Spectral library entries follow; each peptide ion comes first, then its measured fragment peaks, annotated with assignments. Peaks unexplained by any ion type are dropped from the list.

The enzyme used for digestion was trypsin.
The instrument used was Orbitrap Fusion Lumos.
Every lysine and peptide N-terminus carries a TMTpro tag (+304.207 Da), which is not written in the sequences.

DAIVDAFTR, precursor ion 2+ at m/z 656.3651
175.12 : 220 <y1>; 215.10 : 30 <internal-VD>; 259.14 : 66 <y2-NH3>; 305.21 : 67 <intact tag>;
406.20 : 69 <y3-NH3>; 420.24 : 132 <b1>; 423.23 : 46 <y3>; 477.24 : 32 <y4-NH3>;
491.28 : 109 <b2>; 494.27 : 999 <y4>; 576.36 : 37 <a3>; 604.36 : 281 <b3>;
609.30 : 47 <y5>; 647.36 : 57 <precursor-H2O++>; 703.43 : 80 <b4>; 708.36 : 59 <y6>;
818.46 : 312 <b5>; 821.45 : 51 <y7>; 889.49 : 120 <b6>; 892.49 : 467 <y8>;
1036.55 : 51 <b7>
Chance of being right: 99%

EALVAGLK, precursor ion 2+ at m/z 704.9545
305.21 : 171 <intact tag>; 406.26 : 122 <a1>; 434.26 : 605 <b1>; 451.32 : 658 <y1>;
477.30 : 88 <a2>; 505.29 : 635 <b2>; 564.40 : 172 <y2>; 590.38 : 172 <a3>;
618.38 : 999 <b3>; 621.42 : 761 <y3>; 689.45 : 114 <a4>; 692.46 : 947 <y4>;
695.95 : 78 <precursor-H2O++>; 717.44 : 907 <b4>; 760.49 : 32 <a5>; 788.48 : 608 <b5>;
791.53 : 444 <y5>; 845.50 : 456 <b6>; 904.61 : 213 <y6>; 930.60 : 80 <a7>;
958.59 : 310 <b7>; 975.65 : 215 <y7>
Chance of being right: 99%

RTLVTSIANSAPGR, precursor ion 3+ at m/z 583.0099
231.16 : 83 <b1++>; 305.21 : 164 <intact tag>; 312.17 : 742 <y3-NH3>; 329.19 : 420 <y3>;
400.23 : 201 <y4>; 472.79 : 161 <b6-H2O++>; 481.80 : 511 <b6++>; 487.26 : 315 <y5>;
538.34 : 228 <b7++>; 573.86 : 558 <b8++>; 577.01 : 275 <precursor-H2O+++>; 577.33 : 390 <precursor-NH3+++>;
601.30 : 658 <y6>; 630.88 : 466 <b9++>; 658.42 : 369 <b3-NH3>; 665.39 : 293 <b10-H2O++>;
672.34 : 999 <y7>; 674.40 : 322 <b10++>; 785.43 : 540 <y8>; 872.46 : 429 <y9>;
962.60 : 266 <b6>; 973.50 : 513 <y10>; 1072.57 : 109 <y11>; 1185.66 : 180 <y12>;
1286.71 : 166 <y13>
Chance of being right: 99%

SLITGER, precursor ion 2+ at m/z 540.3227
175.12 : 999 <y1>; 287.13 : 54 <y2-NH3>; 288.12 : 80 <internal-TGE>; 304.16 : 62 <y2>;
305.21 : 92 <intact tag>; 344.16 : 260 <y3-NH3>; 361.18 : 132 <y3>; 364.25 : 62 <a1>;
392.25 : 371 <b1>; 445.20 : 378 <y4-NH3>; 462.23 : 193 <y4>; 477.34 : 85 <a2>;
487.32 : 73 <b2-H2O>; 505.33 : 859 <b2>; 531.32 : 279 <precursor-H2O++>; 558.29 : 62 <y5-NH3>;
575.32 : 169 <y5>; 590.42 : 173 <a3>; 618.41 : 868 <b3>; 688.40 : 212 <y6>;
701.45 : 66 <b4-H2O>; 719.46 : 298 <b4>; 776.48 : 248 <b5>
Chance of being right: 99%